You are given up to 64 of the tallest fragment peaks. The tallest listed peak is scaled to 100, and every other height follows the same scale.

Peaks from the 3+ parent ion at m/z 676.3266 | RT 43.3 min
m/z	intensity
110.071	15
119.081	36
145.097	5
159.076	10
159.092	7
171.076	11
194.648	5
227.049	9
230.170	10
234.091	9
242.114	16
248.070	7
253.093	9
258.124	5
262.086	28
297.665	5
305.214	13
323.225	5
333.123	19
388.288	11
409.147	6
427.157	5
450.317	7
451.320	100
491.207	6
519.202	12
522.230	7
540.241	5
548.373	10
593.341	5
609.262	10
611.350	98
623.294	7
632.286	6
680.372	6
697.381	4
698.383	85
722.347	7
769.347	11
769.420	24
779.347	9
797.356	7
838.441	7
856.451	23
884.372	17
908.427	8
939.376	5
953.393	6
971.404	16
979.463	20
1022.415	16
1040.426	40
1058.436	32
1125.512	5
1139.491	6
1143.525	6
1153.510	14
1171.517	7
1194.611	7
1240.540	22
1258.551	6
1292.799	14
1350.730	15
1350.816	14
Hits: {"TC(+57.02)AWIHDSSLSASC(+57.02)K(+304.21)": "99%"}
Modified residues: carbamidomethylation on C2, carbamidomethylation on C14 and a TMTpro tag on K15; Monoisotopic mass: 2025.9573 Da; Mass error: +0.3 ppm; Share of listed intensity explained: 70%; Bonds covered: 13 of 14; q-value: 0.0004; Protein's organism: Rattus norvegicus; Precursor neutral mass: 2025.958 Da; Order not shown by the fragments: T1-C2
Annotation: 110.071 (imm(H)); 159.076 (SA internal); 159.092 (imm(W)); 234.091 (a2); 248.070 (SC(+57.02) internal); 253.093 (HD internal); 258.124 (AW internal); 262.086 (b2); 297.665 (y2-NH3 2+); 305.214 (cleaved tag); 333.123 (b3); 427.157 (HDSS internal); 451.320 (y1); 491.207 (a4); 519.202 (b4); 593.341 (y2-H2O); 611.350 (y2); 632.286 (b5); 680.372 (y3-H2O); 698.383 (y3); 769.347 (b6); 769.420 (y4); 838.441 (y5-H2O); 856.451 (y5); 884.372 (b7); 953.393 (b8-H2O); 971.404 (b8); 1040.426 (b9-H2O); 1058.436 (b9); 1143.525 (a10); 1153.510 (b10-H2O); 1171.517 (b10); 1240.540 (b11-H2O); 1258.551 (b11)

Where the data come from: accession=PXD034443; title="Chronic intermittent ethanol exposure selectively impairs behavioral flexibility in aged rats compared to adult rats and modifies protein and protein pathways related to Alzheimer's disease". The sample was obtained from Rattus norvegicus. Recorded for this sample: material: hippocampus; time: young adult (8 weeks old at start); tmt mix: ethanol gavage and water gavage rats; fraction: 20. The protease here was trypsin. Tandem mass spectra were obtained on Q Exactive HF.